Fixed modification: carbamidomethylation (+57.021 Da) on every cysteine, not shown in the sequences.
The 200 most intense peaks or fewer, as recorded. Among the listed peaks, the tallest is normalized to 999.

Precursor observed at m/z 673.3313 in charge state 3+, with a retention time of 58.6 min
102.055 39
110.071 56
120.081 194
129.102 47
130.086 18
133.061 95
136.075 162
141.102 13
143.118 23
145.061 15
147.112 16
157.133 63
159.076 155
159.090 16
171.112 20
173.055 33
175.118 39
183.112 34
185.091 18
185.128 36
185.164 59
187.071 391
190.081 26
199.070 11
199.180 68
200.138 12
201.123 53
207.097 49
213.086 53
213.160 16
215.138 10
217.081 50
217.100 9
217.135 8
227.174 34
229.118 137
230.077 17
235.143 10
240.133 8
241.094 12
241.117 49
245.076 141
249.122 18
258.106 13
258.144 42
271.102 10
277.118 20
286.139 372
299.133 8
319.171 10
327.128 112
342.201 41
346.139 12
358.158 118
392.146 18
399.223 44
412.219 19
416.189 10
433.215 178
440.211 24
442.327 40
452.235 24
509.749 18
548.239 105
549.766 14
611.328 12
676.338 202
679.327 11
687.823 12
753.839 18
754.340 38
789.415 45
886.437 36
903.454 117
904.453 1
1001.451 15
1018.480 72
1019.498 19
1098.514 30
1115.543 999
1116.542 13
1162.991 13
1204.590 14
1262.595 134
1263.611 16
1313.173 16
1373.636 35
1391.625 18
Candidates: {"DAVILDEFPDNIKDNSGR": 0.99}
Mods: none
Chemical formula: C86H136N24O32
Calculated mass: 2016.9752 Da
Precursor error: -1.6 ppm
Share of listed intensity explained: 81%
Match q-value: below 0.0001
Fragment matches: imm E at 102.055 | imm F at 120.081 | int. AV-CO at 143.118 | int. SG at 145.061 | a2 at 159.076 | int. AV at 171.112 | y1 at 175.118 | int. PD-CO at 185.091 | int. VI-CO at 185.164 | b2 at 187.071 | int. IL-CO at 199.180 | int. LD-CO at 201.123 | int. PD at 213.086 | int. VI at 213.160 | int. DE-CO at 217.081 | int. IL at 227.174 | int. LD at 229.118 | int. DN at 230.077 | int. DE at 245.076 | int. EF-CO at 249.122 | a3 at 258.144 | int. EF at 277.118 | b3 at 286.139 | y3 at 319.171 | int. PDN at 327.128 | int. ILD at 342.201 | int. LDE at 358.158 | int. DEF at 392.146 | b4 at 399.223 | y4-NH3 at 416.189 | y4 at 433.215 | int. PDNI at 440.211 | y8++ at 452.235 | y9++ at 509.749 | y5 at 548.239 | y10-NH3++ at 549.766 | y6 at 676.338 | y12-NH3++ at 687.823 | y13++ at 753.839 | y7 at 789.415 | y8-NH3 at 886.437 | b8 at 903.454 | b8 isotope at 904.453 | y9-NH3 at 1001.451 | y9 at 1018.480 | y10-NH3 at 1098.514 | b10 at 1115.543 | b10 isotope at 1116.542 | y11 at 1262.595 | y12-H2O at 1373.636 | y12 at 1391.625

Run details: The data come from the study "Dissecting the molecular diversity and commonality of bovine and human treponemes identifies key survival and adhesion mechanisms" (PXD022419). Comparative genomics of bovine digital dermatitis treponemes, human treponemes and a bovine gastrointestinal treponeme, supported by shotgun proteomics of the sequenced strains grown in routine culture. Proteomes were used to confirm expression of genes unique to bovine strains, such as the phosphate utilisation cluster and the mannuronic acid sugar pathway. Experimental condition: material: cell pellet. Proteins were digested with trypsin. The measurements were made on Q Exactive.